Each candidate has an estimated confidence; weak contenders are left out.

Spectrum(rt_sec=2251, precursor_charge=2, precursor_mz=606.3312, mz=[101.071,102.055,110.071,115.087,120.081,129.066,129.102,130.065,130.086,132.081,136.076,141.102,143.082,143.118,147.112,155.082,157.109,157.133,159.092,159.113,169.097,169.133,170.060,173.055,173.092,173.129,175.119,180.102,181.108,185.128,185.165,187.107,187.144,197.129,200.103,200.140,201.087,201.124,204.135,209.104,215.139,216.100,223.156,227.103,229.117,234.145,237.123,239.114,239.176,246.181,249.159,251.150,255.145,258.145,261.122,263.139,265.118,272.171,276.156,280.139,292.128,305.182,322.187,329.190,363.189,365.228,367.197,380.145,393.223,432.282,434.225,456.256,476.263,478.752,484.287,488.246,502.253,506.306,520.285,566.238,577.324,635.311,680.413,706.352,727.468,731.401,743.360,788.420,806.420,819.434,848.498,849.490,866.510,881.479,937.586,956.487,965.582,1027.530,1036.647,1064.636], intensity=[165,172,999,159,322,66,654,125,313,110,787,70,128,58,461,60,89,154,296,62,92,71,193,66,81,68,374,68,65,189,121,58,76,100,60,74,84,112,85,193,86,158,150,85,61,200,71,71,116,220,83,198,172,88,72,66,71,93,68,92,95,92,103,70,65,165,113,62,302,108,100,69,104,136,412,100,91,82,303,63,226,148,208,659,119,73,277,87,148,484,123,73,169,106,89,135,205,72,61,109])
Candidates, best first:
1) IAAHIADFTPR, 50%
2) IAAHLADFTPR, 50%
I/L variants: identical fragment masses.
Matched peaks (first sequence): 110.071 imm. H | 120.081 imm. F | 157.109 y1-H2O | 157.133 a2 | 175.119 y1 | 185.128 b2 | 255.145 y2-NH3 | 272.171 y2 | 280.139 AAH internal | 322.187 AHI internal | 365.228 a4 | 393.223 b4 | 478.752 y8++ | 506.306 b5 | 520.285 y4 | 635.311 y5 | 706.352 y6 | 819.434 y7 | 956.487 y8 | 1027.530 y9

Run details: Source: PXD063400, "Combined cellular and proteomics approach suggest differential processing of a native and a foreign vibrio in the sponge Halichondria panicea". The study compares how cells of the sponge Halichondria panicea respond to a native Vibrio isolate (Hal 281, from the sponge) and a foreign Vibrio isolate (NJ 1, from Nematostella vectensis). Whole sponges were incubated with either isolate or without added bacteria (seawater control) for 30 or 60 min, with 4 individuals per group. Dissociated sponge cell fractions were then analysed by label-free proteomics. Sample details: organism: Halichondria panicea; material: dissociated sponge cells. The protein sample was treated with trypsin for digestion. The instrument in this experiment was Q Exactive Plus; ions were fragmented by HCD.